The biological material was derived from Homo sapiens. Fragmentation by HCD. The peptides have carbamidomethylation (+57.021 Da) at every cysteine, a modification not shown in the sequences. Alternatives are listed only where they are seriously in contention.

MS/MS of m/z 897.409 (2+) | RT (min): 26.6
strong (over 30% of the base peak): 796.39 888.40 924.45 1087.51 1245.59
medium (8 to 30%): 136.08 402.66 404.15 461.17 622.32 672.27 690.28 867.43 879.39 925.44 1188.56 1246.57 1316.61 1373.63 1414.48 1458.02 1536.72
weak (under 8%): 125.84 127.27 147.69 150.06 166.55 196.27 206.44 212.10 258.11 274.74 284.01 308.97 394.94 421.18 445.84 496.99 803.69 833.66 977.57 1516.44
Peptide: QEYGAGTYGASSTTSTGR (99%)
Chemical formula: C73H112N22O31
Theoretical neutral mass: 1792.7864 Da
Matched intensity: 70%
Residues the ladder does not order: Q1-E2, T13-R18
Peaks accounted for:
- y6, 622.32
- y8 +SS, 796.39
- y9 +A, 867.43
- y10 +G, 924.45
- y11 +Y, 1087.51
- y12 +T, 1188.56
- y13 +G, 1245.59
- y14 +A, 1316.61
- y15 +G, 1373.63
- y16 +Y, 1536.72
- b2 +QE, 258.11
- b3 +Y, 421.18
- b3-NH3, 404.15
- b4-NH3, 461.17
- b7-NH3, 690.28
- precursor-H2O 2+, 888.40
- immonium Y, 136.08